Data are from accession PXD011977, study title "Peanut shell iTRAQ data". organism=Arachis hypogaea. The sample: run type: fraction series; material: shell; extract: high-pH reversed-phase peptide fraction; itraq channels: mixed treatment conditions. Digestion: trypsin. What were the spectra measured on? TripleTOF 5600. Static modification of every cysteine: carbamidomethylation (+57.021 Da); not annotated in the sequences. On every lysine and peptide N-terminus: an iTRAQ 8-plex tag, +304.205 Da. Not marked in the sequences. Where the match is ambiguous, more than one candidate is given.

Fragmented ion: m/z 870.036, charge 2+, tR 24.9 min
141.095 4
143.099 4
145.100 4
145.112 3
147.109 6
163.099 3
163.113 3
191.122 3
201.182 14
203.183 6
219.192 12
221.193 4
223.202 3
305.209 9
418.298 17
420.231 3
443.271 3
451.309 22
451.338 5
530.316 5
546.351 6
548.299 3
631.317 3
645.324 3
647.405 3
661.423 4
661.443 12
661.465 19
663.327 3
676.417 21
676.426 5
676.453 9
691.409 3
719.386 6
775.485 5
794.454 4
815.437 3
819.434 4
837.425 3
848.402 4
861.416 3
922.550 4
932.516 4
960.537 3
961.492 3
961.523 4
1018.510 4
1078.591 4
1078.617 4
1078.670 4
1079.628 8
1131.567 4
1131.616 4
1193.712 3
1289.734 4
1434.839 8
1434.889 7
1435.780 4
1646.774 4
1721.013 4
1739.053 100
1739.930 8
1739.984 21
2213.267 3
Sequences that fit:
1. IQTFQGVPIK 90%
Monoisotopic mass: 1738.0603 Da; Matched intensity: 12%; Measured neutral mass: 1738.057 Da
Fragment ions: y(3) = 661.465; y(8) = 1193.712; b(1) = 418.298; b(2) = 546.351; b(3) = 647.405; b(7) = 1078.617; b(6)-H2O = 961.523